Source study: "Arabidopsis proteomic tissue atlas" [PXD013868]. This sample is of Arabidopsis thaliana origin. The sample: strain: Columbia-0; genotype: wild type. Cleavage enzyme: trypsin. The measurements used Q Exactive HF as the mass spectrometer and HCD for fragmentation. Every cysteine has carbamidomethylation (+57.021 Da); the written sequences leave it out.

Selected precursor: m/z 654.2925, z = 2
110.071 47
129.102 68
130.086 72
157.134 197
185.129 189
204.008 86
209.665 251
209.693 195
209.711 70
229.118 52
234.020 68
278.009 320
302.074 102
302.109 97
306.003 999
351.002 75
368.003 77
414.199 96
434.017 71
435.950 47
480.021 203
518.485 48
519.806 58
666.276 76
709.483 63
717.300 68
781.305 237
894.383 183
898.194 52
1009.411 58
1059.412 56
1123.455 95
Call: LANDLDEDM(+15.99)QK, probability 99%
Chemical formula: C52H86N14O23S
Mass error: -0.5 ppm
Bonds covered: 5 of 10
Neutral mass: 1306.570 Da
Residues the ladder does not order: L1-A2, E7-K11
Fragment ions: 129.10 y1-H2O, 130.09 y1-NH3, 157.13 a2, 185.13 b2, 414.20 b4, 666.28 y5, 717.30 y6-CH4SO, 781.31 y6, 894.38 y7, 1009.41 y8, 1123.46 y9